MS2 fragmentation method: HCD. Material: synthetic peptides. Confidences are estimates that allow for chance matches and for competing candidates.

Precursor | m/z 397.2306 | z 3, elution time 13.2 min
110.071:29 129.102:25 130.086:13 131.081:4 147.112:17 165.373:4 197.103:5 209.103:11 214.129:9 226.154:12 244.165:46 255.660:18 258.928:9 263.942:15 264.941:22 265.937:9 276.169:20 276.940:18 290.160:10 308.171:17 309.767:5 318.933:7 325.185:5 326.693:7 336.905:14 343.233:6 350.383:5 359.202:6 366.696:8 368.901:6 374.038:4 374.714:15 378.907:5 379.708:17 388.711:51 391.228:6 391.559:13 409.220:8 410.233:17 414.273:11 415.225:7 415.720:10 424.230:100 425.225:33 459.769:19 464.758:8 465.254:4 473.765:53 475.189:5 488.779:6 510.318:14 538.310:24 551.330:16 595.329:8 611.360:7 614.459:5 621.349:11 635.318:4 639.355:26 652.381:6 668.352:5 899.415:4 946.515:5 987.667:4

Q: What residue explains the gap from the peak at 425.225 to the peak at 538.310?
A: Delta = 113.085; match: leucine or isoleucine (L/I) (residue mass 113.084).

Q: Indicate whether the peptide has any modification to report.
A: The answer is no.

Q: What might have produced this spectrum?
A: GRPNITHAVPK
Confidence: 99%

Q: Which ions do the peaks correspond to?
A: 424.230 is b8^2, 473.765 is b9^2, 388.711 is b7^2, 244.165 is y2, 425.225 is b4, 110.071 is imm. H, 639.355 is b6, 129.102 is y1-H2O, 538.310 is b5, 276.169 is y5^2, 147.112 is y1, 379.708 is b7-H2O^2, 308.171 is int(HAV), 551.330 is y5, 510.318 is a5, 391.559 is prec-NH3^3, 130.086 is y1-NH3, 226.154 is y2-H2O, 414.273 is y4, 621.349 is b6-H2O, 209.103 is int(HA), 415.720 is b8-NH3^2, 214.129 is b2, 409.220 is int(THAV), 464.758 is b9-H2O^2, 415.225 is b8-H2O^2, 326.693 is y6^2, 611.360 is a6, 488.779 is y9^2, 652.381 is y6, 391.228 is prec-H2O^3, 343.233 is y3, 197.103 is b2-NH3, 325.185 is int(PNI), 946.515 is b9, 465.254 is b9-NH3^2

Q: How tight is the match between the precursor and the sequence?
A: The m/z calculates to 397.2315, so the error is -2.3 ppm.

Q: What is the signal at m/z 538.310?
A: m/z 538.310 represents b5, namely the first 5 residues (GRPNI), charge 1+.

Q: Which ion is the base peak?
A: For m/z 424.230, the assignment is b8^2: the first 8 residues (GRPNITHA), charge 2+.